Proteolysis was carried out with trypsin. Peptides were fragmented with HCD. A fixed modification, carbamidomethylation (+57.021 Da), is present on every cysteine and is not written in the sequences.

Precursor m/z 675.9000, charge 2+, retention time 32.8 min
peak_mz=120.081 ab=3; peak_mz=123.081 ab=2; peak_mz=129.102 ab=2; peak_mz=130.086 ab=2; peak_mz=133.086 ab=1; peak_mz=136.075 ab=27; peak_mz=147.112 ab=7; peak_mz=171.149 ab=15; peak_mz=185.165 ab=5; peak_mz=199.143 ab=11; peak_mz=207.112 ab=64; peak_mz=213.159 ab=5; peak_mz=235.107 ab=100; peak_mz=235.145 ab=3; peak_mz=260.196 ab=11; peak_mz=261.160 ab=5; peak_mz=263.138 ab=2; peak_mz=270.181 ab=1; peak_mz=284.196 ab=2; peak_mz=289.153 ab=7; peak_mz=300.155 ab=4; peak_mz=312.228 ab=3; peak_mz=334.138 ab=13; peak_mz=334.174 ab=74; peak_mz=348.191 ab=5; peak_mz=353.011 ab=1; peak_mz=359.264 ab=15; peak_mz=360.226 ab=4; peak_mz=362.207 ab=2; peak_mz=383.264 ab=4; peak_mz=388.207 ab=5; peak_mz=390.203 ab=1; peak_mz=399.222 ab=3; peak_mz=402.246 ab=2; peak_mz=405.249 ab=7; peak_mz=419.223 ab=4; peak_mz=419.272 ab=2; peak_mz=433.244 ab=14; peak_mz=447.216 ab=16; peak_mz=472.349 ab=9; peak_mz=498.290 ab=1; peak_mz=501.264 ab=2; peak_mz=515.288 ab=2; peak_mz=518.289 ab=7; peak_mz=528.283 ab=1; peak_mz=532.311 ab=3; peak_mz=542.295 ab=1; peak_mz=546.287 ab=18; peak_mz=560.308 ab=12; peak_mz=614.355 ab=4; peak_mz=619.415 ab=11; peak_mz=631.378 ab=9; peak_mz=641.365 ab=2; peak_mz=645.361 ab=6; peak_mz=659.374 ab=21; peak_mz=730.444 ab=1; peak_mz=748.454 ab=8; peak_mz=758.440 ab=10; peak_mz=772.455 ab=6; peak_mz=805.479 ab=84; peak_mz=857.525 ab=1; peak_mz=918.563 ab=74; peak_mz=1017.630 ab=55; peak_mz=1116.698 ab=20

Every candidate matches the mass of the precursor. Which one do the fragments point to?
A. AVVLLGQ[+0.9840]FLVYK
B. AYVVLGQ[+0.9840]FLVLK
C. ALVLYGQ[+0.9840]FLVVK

Select B (AYVVLGQ[+0.9840]FLVLK).

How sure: almost certain
Peak annotations: immonium F (120.081), y1-H2O (129.102), y1-NH3 (130.086), immonium Y (136.075), y1 (147.112), int VV-CO (171.149), int VL-CO (185.165), int VV (199.143), a2 (207.112), int VL (213.159), b2 (235.107), int YV-CO (235.145), y2 (260.196), int FL (261.160), int YV (263.138), int VLG (270.181), int LGQ[+0.9840] (300.155), int VVL (312.228), int GQ[+0.9840]F (334.138), b3 (334.174), y3 (359.264), int FLV (360.226), int YVV (362.207), int Q[+0.9840]FL (390.203), int VLGQ[+0.9840] (399.222), a4 (405.249), b4 (433.244), y4 (472.349), y5 (619.415), y6 (748.454), y7 (805.479), y8 (918.563), y9 (1017.630), y10 (1116.698)